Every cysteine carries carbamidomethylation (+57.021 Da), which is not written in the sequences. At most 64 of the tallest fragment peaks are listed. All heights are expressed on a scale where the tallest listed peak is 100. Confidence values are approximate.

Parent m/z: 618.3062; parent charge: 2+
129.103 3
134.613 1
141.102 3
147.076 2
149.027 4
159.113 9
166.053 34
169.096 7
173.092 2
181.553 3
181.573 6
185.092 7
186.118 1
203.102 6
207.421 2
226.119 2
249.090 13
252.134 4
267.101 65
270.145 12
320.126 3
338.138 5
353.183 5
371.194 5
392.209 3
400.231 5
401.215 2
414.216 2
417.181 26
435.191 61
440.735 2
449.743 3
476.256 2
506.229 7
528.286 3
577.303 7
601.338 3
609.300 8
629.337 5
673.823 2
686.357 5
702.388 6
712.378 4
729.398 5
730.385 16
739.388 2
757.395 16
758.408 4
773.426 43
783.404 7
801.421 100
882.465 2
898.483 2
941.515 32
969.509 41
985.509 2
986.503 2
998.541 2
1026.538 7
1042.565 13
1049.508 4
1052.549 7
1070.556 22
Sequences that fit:
1. SVGRQTTAPATM[Oxidation] [secure]
Chemical formula: C49H86N16O19S
Calculated monoisotopic mass: 1234.5976 Da
Bond coverage: 9 of 11
Protein match: Calcium/calmodulin-dependent protein kinase type II subunit beta (CAMK2B, Q13554)
Protein positions: 315-326
Peak labels: [(159.11, "a2"), (166.05, "y1"), (169.10, "b2-H2O"), (173.09, "int(TA)"), (203.10, "y2-CH4SO"), (226.12, "b3-H2O"), (249.09, "y2-H2O"), (252.13, "int(TAP-H2O)"), (267.10, "y2"), (270.15, "int(TAP)"), (320.13, "y3-H2O"), (338.14, "y3"), (371.19, "y4-CH4SO"), (392.21, "b8-H2O++"), (400.23, "b4"), (401.22, "b8++"), (417.18, "y4-H2O"), (435.19, "y4"), (440.74, "b9-H2O++"), (449.74, "b9++"), (476.26, "b10-H2O++"), (506.23, "y5"), (528.29, "b5"), (601.34, "a6"), (609.30, "precursor-H2O++"), (629.34, "b6"), (702.39, "a7"), (712.38, "b7-H2O"), (730.39, "b7"), (773.43, "a8"), (783.40, "b8-H2O"), (801.42, "b8"), (898.48, "b9"), (941.52, "a10"), (969.51, "b10"), (985.51, "y10-CH4SO"), (1042.57, "a11"), (1049.51, "y10"), (1052.55, "b11-H2O"), (1070.56, "b11")]

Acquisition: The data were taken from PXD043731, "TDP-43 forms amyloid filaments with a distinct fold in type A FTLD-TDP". The material is from Homo sapiens. Digestion of the proteins employed chymotrypsin. Instrument used: Orbitrap Eclipse. Fragmentation used: HCD.